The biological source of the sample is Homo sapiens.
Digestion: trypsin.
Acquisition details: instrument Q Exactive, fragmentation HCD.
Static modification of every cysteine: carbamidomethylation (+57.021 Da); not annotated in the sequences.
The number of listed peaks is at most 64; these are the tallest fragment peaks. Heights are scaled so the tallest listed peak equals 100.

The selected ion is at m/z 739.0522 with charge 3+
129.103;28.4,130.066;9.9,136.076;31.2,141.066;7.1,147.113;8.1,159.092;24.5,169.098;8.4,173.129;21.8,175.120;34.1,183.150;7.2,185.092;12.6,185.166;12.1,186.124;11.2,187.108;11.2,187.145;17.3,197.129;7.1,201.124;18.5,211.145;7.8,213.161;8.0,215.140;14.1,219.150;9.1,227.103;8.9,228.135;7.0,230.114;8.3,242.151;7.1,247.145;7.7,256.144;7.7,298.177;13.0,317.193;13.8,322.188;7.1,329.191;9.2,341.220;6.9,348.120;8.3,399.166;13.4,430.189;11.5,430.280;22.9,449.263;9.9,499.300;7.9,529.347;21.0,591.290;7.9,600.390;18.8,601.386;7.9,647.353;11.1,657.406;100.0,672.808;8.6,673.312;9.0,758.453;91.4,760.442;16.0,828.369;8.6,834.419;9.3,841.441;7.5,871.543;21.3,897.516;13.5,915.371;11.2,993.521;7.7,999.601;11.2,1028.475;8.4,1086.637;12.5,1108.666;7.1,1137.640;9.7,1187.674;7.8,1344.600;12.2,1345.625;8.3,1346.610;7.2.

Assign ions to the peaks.
y1 (175.120) | y3 (317.193) | y4 (430.280) | y5 (529.347) | y6 (600.390) | y7 (657.406) | y8 (758.453) | y9 (871.543) | y11 (999.601) | y12 (1086.637) | y13 (1187.674) | b2 (186.124) | b4 (430.189) | b8 (915.371) | b9 (1028.475) | b13 (1344.600) | b13(2+) (672.808) | b2-NH3 (169.098) | internal SI-CO (173.129) | internal VL-CO (185.166) | internal IT-CO (187.145) | internal IT-H2O (197.129) | internal SI (201.124) | internal VL (213.161) | internal IT (215.140) | internal GAV (228.135) | internal TGA (230.114) | internal GAL (242.151) | internal GAVL (341.220) | internal DPW (399.166) | imm W (159.092) | b13(2+) iso1 (673.312)

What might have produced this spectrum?
- GKEDPWN[+0.9840]SITSGALTGAVLAAR - 90%